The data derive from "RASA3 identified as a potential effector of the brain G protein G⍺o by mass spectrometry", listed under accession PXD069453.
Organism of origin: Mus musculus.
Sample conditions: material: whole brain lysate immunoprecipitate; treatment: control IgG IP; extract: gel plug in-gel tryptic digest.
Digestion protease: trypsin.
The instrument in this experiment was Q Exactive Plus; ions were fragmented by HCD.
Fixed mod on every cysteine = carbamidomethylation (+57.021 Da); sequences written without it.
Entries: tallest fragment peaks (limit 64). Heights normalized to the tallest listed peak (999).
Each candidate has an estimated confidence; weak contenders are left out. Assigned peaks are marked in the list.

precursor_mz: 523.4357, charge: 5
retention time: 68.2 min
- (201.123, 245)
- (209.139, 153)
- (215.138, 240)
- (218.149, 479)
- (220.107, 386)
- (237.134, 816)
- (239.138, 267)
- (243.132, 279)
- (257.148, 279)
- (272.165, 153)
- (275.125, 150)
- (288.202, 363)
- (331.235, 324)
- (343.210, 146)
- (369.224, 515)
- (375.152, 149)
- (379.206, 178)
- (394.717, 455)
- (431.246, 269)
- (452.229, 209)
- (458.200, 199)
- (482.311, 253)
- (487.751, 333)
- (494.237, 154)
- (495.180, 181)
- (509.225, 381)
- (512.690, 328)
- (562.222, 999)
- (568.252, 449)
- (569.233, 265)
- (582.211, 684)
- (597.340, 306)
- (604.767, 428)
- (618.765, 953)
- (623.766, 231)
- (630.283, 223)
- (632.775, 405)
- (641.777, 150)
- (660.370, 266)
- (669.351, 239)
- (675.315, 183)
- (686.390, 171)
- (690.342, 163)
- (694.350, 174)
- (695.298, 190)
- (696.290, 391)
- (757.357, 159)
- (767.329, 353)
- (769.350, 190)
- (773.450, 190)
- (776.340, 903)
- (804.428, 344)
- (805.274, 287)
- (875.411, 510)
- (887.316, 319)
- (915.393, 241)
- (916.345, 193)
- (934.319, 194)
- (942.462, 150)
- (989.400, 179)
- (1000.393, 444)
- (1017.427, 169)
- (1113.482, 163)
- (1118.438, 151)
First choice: unknown
Precursor neutral mass: 2612.142 Da